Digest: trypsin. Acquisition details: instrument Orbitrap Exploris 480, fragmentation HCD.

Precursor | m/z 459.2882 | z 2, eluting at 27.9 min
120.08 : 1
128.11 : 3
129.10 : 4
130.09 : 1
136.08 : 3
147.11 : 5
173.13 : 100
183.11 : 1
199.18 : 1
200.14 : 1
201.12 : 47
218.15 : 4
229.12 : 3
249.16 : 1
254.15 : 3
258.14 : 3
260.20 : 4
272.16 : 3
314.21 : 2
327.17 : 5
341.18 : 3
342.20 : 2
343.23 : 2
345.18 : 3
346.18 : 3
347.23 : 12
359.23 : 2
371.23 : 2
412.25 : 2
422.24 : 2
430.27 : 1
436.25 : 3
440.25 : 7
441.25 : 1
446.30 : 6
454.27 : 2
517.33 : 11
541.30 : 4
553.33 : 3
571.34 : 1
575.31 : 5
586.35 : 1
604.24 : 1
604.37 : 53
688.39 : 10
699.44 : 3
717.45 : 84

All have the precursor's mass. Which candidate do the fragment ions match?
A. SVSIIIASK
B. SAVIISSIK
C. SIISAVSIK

C, namely SIISAVSIK. Ion types: b and y; matched: 1 for A, 6 for B and 11 for C.

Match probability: 99%
What each peak is: 147.11 -> y1 | 260.20 -> y2 | 347.23 -> y3 | 446.30 -> y4 | 517.33 -> y5 | 604.37 -> y6 | 717.45 -> y7 | 359.23 -> y7^2 | 201.12 -> b2 | 314.21 -> b3 | 571.34 -> b6 | 129.10 -> y1-H2O | 130.09 -> y1-NH3 | 586.35 -> y6-H2O | 699.44 -> y7-H2O | 183.11 -> b2-H2O | 454.27 -> b5-H2O | 553.33 -> b6-H2O | 173.13 -> a2 | 254.15 -> internal ISA-H2O | 258.14 -> internal SAV | 272.16 -> internal ISA | 345.18 -> internal SAVS | 371.23 -> internal ISAV